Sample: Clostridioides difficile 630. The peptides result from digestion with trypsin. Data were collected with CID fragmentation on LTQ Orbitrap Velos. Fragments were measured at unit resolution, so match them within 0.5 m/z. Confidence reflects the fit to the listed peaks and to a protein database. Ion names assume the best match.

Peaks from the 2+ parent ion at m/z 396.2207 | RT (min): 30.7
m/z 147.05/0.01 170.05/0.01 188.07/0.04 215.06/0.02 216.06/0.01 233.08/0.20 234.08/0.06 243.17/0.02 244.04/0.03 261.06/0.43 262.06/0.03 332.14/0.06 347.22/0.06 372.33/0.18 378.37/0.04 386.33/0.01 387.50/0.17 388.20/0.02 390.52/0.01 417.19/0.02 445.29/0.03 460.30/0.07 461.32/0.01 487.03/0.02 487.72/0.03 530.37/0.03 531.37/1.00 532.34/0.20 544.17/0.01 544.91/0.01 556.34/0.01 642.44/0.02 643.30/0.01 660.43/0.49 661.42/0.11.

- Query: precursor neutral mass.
  790.427 Da, the result of (m/z minus 1.00728) times 2.

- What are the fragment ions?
  y3 347.22, y4 460.30, y5 531.37, y6 660.43, b2 261.06, b3 332.14, b4 445.29, b2-NH3 244.04, a2 233.08, a4 417.19, a5 530.37, prec-H2O++ 387.50, y4 M+1 461.32, y5 M+1 532.34, y6 M+1 661.42

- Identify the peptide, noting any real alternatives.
  MEAILSK - high

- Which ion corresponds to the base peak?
  It is y5 at m/z 531.37: the last 5 residues (AILSK), charge 1+.

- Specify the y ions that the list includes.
  y3, y4, y5 and y6.

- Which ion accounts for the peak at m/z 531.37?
  m/z 531.37, ion y5, the last 5 residues (AILSK), charge 1+.

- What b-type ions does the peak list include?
  b2, b3 and b4.